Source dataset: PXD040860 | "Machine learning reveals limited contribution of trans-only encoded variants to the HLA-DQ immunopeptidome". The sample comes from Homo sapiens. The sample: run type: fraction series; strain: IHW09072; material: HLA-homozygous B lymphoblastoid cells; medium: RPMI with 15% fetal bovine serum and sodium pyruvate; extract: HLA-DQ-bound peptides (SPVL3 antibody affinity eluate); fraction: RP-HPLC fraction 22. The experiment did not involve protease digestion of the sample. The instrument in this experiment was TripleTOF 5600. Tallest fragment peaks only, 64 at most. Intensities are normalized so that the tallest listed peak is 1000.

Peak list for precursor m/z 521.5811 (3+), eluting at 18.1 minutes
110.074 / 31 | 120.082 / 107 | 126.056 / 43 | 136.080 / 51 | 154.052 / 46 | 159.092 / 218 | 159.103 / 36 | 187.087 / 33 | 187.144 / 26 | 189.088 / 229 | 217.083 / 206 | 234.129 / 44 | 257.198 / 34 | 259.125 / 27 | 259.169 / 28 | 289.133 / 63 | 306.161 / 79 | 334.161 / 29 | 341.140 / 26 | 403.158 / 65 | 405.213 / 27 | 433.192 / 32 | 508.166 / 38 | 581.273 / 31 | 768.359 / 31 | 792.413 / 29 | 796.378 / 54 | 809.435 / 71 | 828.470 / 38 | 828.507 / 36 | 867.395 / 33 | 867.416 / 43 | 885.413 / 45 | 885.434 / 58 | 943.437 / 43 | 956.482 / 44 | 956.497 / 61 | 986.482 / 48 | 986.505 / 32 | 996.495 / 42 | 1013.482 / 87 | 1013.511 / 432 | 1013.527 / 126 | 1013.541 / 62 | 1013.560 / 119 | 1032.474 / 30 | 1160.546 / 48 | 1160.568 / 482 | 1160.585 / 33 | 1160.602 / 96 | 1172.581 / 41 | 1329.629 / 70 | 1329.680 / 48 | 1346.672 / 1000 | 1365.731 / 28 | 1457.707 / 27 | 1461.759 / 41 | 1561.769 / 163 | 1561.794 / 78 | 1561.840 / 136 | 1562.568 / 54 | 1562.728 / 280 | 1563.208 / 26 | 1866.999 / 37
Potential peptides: {"SEWFGFYRSGQAK": "90%"}
Mods: none | Monoisotopic mass: 1561.7314 Da | Precursor error: -6.3 ppm | Share of listed intensity explained: 45% | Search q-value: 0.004 | Protein match: Palmitoyl-protein thioesterase 1 (PPT1, P50897)
Peak identities: 120.082 imm. F, 159.092 imm. W, 189.088 a2, 217.083 b2, 403.158 b3, 405.213 y7²⁺, 792.413 y7-NH3, 809.435 y7, 956.497 y8, 996.495 y9-NH3, 1013.511 y9, 1160.585 y10, 1329.629 y11-NH3, 1346.672 y11, 1457.707 y12-H2O